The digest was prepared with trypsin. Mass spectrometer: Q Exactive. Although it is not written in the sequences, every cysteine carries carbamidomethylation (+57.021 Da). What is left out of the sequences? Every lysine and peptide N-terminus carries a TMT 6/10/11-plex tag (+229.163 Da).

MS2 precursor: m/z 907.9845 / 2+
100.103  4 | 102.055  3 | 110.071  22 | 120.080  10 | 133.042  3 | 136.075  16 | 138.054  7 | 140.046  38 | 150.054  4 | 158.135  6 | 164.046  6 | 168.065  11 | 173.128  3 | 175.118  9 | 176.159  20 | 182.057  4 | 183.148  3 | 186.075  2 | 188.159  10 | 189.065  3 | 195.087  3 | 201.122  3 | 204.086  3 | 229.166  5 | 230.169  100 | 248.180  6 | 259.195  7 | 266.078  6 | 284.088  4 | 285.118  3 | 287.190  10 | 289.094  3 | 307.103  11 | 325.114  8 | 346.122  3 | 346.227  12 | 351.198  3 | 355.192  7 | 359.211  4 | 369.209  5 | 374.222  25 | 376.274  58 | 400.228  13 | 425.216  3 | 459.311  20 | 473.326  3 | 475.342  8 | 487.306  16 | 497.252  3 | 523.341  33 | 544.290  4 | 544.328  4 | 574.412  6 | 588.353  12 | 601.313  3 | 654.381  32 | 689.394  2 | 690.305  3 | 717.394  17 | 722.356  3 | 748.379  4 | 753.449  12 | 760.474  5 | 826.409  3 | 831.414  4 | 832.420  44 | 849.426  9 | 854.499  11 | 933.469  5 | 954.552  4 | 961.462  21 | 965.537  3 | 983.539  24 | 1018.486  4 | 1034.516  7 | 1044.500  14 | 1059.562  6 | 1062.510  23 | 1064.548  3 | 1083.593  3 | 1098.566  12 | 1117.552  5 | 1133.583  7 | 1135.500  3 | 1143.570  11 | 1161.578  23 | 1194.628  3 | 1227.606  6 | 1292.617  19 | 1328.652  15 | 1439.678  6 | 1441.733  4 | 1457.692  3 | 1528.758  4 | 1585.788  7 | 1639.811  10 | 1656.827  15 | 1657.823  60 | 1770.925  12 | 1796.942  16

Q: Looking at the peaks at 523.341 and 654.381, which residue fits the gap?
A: The residue mass of methionine (M) is 131.040, which matches the gap of 131.040.

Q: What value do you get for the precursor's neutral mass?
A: Multiplying (m/z − 1.00728) by 2 gives a neutral mass of 1813.954 Da.

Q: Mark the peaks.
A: 102.055: immonium E, 120.080: immonium F, 173.128: internal SI-CO, 201.122: internal SI, 230.169: tag ion, 259.195: a1, 287.190: b1, 346.122: internal TED, 346.227: a2, 374.222: b2, 376.274: y1, 459.311: a3, 487.306: b3, 523.341: y2, 588.353: b4, 654.381: y3, 717.394: b5, 753.449: y4, 832.420: b6, 854.499: y5, 933.469: a7, 961.462: b7, 965.537: y6-H2O, 983.539: y6, 1034.516: a8, 1044.500: b8-H2O, 1062.510: b8, 1098.566: y7, 1133.583: a9, 1143.570: b9-H2O, 1161.578: b9, 1227.606: y8, 1292.617: b10, 1328.652: y9, 1439.678: b11, 1441.733: y10, 1528.758: y11

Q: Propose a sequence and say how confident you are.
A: GSITEDETVMFK
Match confidence: 99%